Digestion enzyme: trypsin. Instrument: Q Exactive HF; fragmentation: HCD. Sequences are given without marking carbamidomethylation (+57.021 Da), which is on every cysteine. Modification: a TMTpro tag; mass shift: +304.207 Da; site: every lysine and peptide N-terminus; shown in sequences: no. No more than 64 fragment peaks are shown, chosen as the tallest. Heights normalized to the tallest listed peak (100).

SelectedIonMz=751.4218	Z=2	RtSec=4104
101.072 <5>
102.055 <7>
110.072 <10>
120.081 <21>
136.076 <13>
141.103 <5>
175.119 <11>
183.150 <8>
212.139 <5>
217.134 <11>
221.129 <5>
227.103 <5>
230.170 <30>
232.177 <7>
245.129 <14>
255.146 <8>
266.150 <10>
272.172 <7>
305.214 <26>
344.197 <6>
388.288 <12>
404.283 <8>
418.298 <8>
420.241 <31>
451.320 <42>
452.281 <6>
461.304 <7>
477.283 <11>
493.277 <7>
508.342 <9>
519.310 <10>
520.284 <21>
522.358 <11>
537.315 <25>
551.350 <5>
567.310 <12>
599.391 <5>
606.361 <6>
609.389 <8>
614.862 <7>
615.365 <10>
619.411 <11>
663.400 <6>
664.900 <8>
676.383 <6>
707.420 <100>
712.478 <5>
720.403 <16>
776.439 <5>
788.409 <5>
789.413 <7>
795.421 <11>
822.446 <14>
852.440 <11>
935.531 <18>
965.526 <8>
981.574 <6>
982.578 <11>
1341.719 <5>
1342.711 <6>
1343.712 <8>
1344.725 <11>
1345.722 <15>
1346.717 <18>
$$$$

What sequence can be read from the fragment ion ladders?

The 2+ precursor ion, m/z 751.4218, has neutral mass 1500.829 Da.

The y ions, taken from the C-terminus, build up from water plus a proton (19.018):
y1 175.119: +156.101 = R
y2 272.172: +97.053 = P
y 537.315: +265.143 = a gap of unknown composition
y 707.420: +170.105 = a gap (could be A + V, or G + L/I, in either order)
y 822.446: +115.026 = tentatively D
y 935.531: +113.085 = L/I
Gap from the last y ion to MH+: 566.31 = a gap (could be D + F, or M + M, after taking off the terminal +304.21, in either order)

In the b series, reading runs from the N-terminus and begins at a proton (1.007):
b1 452.281: +451.274 = F with the terminal +304.21
b2 567.310: +115.029 = D
b4 795.421: +228.111 = a gap (could be D + L/I, or E + V, or M + P, in either order)
b5 852.440: +57.019 = G
b6 965.526: +113.086 = L/I

Reading, N- to C-terminus: FDL[115.026]GL[265.143]PR (unresolved stretches are given as masses). Each L may be isoleucine.

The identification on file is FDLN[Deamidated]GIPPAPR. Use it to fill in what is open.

115.026 = N[Deamidated] (calculated 115.027)
265.143 = PPA (calculated 265.143)
Calculated mass 1500.826 Da; observed 1500.829 Da.

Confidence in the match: 99%
Peak identities:
- imm. F, 120.08
- y1, 175.12
- y2-NH3, 255.15
- internal PPA, 266.15
- y2, 272.17
- cleaved tag, 305.21
- b1, 452.28
- y5-NH3, 520.28
- y5, 537.32
- b2, 567.31
- y7, 707.42
- b4, 795.42
- y8, 822.45
- b5, 852.44
- y9, 935.53
- b6, 965.53